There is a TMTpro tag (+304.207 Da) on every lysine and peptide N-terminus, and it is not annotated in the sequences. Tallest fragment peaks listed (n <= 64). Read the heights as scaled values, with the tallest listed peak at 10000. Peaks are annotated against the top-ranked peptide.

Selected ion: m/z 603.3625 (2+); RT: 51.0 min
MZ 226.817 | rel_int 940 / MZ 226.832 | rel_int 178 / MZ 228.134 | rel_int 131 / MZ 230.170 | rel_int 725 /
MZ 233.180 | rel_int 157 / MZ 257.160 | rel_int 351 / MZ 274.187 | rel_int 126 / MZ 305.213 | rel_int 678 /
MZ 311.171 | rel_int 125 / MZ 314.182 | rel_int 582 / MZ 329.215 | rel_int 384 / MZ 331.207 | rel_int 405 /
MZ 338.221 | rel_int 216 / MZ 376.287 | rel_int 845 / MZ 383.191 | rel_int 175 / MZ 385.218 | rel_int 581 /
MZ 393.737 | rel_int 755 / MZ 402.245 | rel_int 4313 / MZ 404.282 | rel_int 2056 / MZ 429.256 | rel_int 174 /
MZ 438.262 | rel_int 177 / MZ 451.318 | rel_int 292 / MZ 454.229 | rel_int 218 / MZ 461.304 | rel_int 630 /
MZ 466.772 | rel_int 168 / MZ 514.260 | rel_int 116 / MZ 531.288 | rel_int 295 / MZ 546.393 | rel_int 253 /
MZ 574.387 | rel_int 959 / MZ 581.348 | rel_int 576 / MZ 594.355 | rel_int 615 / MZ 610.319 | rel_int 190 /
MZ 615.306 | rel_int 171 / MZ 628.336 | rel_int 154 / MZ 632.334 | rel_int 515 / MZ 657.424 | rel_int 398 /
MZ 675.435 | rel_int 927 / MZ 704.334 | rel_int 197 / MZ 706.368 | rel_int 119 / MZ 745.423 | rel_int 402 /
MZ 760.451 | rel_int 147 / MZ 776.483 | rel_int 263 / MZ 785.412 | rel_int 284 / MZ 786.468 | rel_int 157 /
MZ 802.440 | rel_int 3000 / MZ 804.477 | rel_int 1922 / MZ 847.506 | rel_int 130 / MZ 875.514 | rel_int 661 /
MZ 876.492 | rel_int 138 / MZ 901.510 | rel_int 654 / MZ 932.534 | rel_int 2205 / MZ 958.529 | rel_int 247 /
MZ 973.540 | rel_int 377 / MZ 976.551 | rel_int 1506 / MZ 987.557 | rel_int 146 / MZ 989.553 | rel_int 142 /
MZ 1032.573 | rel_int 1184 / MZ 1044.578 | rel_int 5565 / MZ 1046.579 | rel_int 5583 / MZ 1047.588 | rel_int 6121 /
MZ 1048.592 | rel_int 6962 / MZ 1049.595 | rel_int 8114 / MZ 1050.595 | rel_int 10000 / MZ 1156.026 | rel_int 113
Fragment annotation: 402.245 -> y4+; 802.440 -> y8+; 932.534 -> b7+; 404.282 -> b1+; 804.477 -> b5+; 574.387 -> b3+; 675.435 -> b4+; 376.287 -> a1+; 305.213 -> intact tag; 875.514 -> b6+; 461.304 -> b2+; 594.355 -> p-H2O++; 314.182 -> y3-NH3+; 385.218 -> y4-NH3+; 632.334 -> y6+; 331.207 -> y3+; 745.423 -> y7+; 657.424 -> b4-H2O+; 257.160 -> y2-NH3+; 531.288 -> y5+; 785.412 -> y8-NH3+; 776.483 -> a5+; 546.393 -> a3+; 615.306 -> y6-NH3+; 786.468 -> b5-H2O+; 228.134 -> internal AGV; 274.187 -> y2+; 514.260 -> y5-NH3+
Likeliest peptide: VGLTEAGVR
Est. probability: 65%
Next best: VGITEAGVR - 35%
Observed mass: 1204.710 Da

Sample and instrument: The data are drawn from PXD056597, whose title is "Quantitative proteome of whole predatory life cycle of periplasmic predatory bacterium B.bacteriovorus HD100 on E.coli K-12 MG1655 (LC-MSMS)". Organism: Bdellovibrio bacteriovorus HD100. Digestion enzyme: trypsin. Run on Orbitrap Fusion Lumos.